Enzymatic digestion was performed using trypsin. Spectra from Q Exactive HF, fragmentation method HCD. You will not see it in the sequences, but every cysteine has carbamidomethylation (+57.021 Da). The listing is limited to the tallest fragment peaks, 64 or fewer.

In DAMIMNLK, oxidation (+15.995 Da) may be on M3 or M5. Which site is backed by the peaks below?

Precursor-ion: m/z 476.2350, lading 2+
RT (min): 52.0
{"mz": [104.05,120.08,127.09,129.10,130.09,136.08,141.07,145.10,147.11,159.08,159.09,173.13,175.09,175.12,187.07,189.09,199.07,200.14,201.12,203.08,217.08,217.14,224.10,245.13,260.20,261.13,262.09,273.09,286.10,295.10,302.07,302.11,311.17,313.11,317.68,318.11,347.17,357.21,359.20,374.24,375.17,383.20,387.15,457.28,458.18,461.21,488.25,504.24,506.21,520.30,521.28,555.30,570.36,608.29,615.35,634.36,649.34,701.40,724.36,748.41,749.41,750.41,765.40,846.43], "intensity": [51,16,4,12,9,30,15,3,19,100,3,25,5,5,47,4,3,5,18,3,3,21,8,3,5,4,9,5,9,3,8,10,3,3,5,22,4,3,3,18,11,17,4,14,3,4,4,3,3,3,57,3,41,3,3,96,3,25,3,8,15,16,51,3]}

It is M5, and not M3, that fits b3 at 318.11, y4 at 521.28 and y5 at 634.36. The position is M5, as in DAMIM(ox)NLK.

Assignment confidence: confident
Fragment ions: {"a2": 159.08, "y5": 634.36, "y4": 521.28, "y6": 765.40, "immonium M": 104.05, "b2": 187.07, "y5-CH4SO": 570.36, "y6-CH4SO": 701.40, "b3": 318.11, "MI-CO internal": 217.14, "y1": 147.11, "y3": 374.24, "y6 2+": 383.20, "y4-CH4SO": 457.28, "y1-H2O": 129.10, "IM(ox)N internal": 375.17, "y1-NH3": 130.09, "M(ox)N internal": 262.09, "y2": 260.20, "AM-CO internal": 175.09, "y5 2+": 317.68, "IM(ox)NL internal": 488.25, "IM(ox) internal": 261.13, "y3-NH3": 357.21, "MIM(ox)N internal": 506.21, "y4-NH3": 504.24, "AM internal": 203.08, "MI internal": 245.13}